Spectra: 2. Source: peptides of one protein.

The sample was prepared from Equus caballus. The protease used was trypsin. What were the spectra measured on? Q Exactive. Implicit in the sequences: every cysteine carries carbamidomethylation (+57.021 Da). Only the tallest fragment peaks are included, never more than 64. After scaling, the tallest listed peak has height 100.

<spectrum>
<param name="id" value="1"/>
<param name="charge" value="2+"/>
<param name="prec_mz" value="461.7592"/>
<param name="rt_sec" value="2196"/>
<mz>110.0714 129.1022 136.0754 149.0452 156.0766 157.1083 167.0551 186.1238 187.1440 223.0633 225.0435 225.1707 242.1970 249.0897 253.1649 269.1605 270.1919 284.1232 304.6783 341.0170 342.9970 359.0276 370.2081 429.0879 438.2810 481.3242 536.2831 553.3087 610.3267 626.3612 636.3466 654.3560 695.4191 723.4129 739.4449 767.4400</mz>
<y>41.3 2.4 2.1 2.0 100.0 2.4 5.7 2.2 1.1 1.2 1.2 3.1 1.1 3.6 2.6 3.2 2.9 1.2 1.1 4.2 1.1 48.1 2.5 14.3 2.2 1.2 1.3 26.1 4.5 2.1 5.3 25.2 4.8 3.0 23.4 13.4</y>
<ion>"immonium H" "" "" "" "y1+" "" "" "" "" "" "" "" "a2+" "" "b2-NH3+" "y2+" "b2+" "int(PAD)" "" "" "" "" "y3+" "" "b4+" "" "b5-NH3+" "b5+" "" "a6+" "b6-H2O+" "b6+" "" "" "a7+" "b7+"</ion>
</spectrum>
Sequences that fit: {"RLPADTIH": "99%"}

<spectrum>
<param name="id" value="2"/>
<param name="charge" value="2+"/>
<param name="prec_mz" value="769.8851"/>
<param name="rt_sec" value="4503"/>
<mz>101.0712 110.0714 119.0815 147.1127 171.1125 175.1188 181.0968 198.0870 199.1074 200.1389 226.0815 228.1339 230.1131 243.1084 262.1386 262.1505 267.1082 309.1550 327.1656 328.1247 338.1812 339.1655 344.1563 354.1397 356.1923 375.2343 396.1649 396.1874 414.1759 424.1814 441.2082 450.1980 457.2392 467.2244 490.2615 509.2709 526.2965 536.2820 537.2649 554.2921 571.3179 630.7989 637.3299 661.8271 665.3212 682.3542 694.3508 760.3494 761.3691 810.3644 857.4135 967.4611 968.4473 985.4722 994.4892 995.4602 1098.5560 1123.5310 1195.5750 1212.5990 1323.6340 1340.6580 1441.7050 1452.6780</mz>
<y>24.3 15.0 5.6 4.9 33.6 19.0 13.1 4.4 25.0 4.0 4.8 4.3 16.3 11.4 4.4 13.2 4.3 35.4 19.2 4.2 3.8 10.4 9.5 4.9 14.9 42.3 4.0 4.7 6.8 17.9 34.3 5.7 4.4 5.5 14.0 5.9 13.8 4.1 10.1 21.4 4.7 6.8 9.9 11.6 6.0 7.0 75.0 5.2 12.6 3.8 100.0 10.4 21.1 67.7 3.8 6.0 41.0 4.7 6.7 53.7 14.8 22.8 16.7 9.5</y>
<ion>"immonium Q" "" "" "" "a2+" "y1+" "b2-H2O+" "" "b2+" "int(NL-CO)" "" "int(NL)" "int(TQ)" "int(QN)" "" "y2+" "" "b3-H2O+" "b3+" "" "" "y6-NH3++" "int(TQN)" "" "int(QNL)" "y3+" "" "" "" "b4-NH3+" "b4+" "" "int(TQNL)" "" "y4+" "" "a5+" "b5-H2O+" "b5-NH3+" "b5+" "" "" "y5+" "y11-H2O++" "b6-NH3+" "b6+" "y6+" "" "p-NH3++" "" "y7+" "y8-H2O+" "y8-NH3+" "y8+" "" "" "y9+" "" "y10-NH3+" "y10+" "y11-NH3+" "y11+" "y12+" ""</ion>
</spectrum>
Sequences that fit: {"PTQNLQYGFDLSR": "99%"}

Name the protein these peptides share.
Leucine rich alpha-2-glycoprotein 1 (LRG1, A0A9L0T558).

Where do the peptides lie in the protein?
RLPADTIH (160-167), PTQNLQYGFDLSR (381-393).

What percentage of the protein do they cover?
21 out of 442 residues (5%).